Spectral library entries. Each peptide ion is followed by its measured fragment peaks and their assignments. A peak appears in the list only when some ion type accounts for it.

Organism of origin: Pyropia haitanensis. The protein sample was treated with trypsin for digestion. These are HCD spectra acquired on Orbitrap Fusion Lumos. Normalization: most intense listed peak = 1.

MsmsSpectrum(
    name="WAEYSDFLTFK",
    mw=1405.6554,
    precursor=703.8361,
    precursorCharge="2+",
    ms2={130.09: (0.120, "y(1)-NH3"), 136.08: (0.318, "immonium Y"), 147.11: (0.249, "y(1)"), 159.09: (1.000, "immonium W"), 230.13: (0.400, "a(2)"), 258.13: (0.227, "b(2)"), 294.18: (0.227, "y(2)"), 395.23: (0.372, "y(3)"), 508.31: (0.155, "y(4)"), 655.39: (0.224, "y(5)"), 857.44: (0.450, "y(7)"), 1020.52: (0.365, "y(8)"), 1149.56: (0.315, "y(9)"), 1202.57: (0.165, "y(10)-H2O"), 1220.61: (0.261, "y(10)")}
)
Confidence in the match: near certain, 99%

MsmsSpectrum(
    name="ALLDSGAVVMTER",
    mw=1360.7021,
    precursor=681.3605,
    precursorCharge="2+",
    ms2={157.13: (0.510, "a(2)"), 185.13: (0.351, "b(2)"), 536.25: (0.239, "y(4)"), 635.32: (0.327, "y(5)"), 734.40: (0.268, "y(6)"), 862.45: (0.455, "y(8)"), 949.48: (0.653, "y(9)"), 1064.51: (1.000, "y(10)")}
)
Confidence in the match: near certain, 99%

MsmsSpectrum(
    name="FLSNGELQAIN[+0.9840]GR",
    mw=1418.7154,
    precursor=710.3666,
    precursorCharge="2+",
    ms2={175.12: (0.041, "y(1)"), 202.08: (0.052, "SN internal"), 232.14: (0.400, "y(2)"), 233.17: (0.754, "a(2)"), 259.11: (0.037, "SNG internal"), 261.16: (0.243, "b(2)"), 313.19: (0.063, "LQA internal"), 347.17: (0.460, "y(3)"), 388.15: (0.034, "SNGE internal"), 460.26: (0.185, "y(4)"), 502.23: (0.041, "b(5)-NH3"), 531.29: (0.339, "y(5)"), 631.27: (0.050, "b(6)-NH3"), 659.35: (0.336, "y(6)"), 772.44: (0.458, "y(7)"), 901.49: (0.133, "y(8)"), 958.51: (0.394, "y(9)"), 1055.53: (0.051, "y(10)-NH3"), 1072.55: (0.281, "y(10)"), 1141.57: (0.057, "y(11)-H2O"), 1142.55: (0.184, "y(11)-NH3"), 1159.58: (1.000, "y(11)")}
)
Confidence in the match: near certain, 99%

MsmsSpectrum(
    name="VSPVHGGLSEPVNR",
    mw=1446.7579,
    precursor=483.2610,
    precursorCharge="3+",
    ms2={159.11: (0.422, "a(2)"), 175.12: (0.075, "y(1)"), 187.11: (0.292, "b(2)"), 195.09: (0.073, "HG internal"), 243.14: (0.358, "y(4)²⁺"), 272.14: (0.052, "y(2)-NH3"), 289.16: (0.122, "y(2)"), 334.19: (0.110, "PVH internal"), 365.19: (0.062, "HGGL internal"), 388.23: (0.149, "y(3)"), 421.22: (0.072, "SPVH internal"), 448.23: (0.067, "PVHGG internal"), 468.26: (0.058, "y(4)-NH3"), 485.28: (1.000, "y(4)"), 524.27: (0.089, "y(10)-H2O²⁺"), 533.28: (0.880, "y(10)²⁺"), 561.31: (0.126, "PVHGGL internal"), 582.81: (0.081, "y(11)²⁺"), 614.32: (0.099, "y(5)"), 622.33: (0.056, "y(12)-H2O²⁺"), 631.34: (0.382, "y(12)²⁺"), 674.86: (0.268, "y(13)²⁺"), 701.36: (0.219, "y(6)"), 814.44: (0.062, "y(7)"), 816.44: (0.064, "b(9)-H2O"), 871.46: (0.214, "y(8)"), 928.49: (0.766, "y(9)"), 1065.54: (0.200, "y(10)"), 1164.63: (0.057, "y(11)")}
)
Confidence in the match: near certain, 99%

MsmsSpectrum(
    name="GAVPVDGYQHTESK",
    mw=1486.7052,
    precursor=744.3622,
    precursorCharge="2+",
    ms2={169.13: (0.716, "VP-CO internal"), 197.13: (0.262, "VP internal"), 228.13: (0.148, "b(3)"), 234.14: (0.217, "y(2)"), 312.16: (0.303, "PVD internal"), 363.19: (0.087, "y(3)"), 464.23: (0.177, "y(4)"), 532.74: (0.106, "y(9)²⁺"), 601.29: (0.305, "y(5)"), 621.80: (0.146, "y(11)-H2O²⁺"), 622.29: (0.158, "y(11)-NH3²⁺"), 630.80: (0.906, "y(11)²⁺"), 729.36: (0.092, "y(6)"), 892.43: (0.093, "y(7)"), 949.44: (0.420, "y(8)"), 1046.46: (0.143, "y(9)-H2O"), 1047.44: (0.079, "y(9)-NH3"), 1064.47: (1.000, "y(9)"), 1163.53: (0.221, "y(10)"), 1242.58: (0.147, "y(11)-H2O"), 1243.56: (0.138, "y(11)-NH3"), 1260.59: (0.886, "y(11)"), 1261.59: (0.892, "y(11) iso1")}
)
Confidence in the match: near certain, 99%